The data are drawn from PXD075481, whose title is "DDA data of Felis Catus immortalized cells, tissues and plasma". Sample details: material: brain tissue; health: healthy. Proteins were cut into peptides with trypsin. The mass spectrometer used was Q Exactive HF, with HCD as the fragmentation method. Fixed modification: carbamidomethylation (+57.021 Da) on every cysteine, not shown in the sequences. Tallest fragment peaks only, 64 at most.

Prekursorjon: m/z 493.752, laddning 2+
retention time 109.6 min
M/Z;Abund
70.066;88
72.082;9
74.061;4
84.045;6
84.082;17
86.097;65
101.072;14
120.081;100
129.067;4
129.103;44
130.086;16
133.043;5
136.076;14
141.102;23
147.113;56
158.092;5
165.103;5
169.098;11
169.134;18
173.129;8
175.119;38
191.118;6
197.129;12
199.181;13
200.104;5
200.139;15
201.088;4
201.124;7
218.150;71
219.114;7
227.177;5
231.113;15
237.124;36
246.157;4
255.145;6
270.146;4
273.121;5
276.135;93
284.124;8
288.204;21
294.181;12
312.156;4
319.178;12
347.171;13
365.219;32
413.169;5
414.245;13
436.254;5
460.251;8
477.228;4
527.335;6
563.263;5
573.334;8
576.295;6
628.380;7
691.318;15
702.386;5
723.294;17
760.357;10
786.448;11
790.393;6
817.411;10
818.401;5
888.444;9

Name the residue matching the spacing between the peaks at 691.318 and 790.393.
The interval measures 99.075 and matches valine (V), residue mass 99.068.

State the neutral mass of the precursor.
Applying (m/z − 1.00728) × 2 yields 985.489 Da.

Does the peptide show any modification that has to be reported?
No, nothing to report.

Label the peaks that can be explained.
y1 +R 175.119
y2 +A 246.157
y4 +AC 477.228
y5 +V 576.295
y6 +D 691.318
y7 +V 790.393
b2 +VP 197.129
y1-NH3 158.092
a2 169.134
Imm-P 70.066
Imm-V 72.082
Imm-C(cam) 133.043

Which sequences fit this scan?
VPVDVACAR (90%)
Probably co-isolated: PADEIAVDR (2+), giving b2 169.098, b3 284.124, b4 413.169, y4 460.251, y5 573.334, y7 817.411, y8 888.444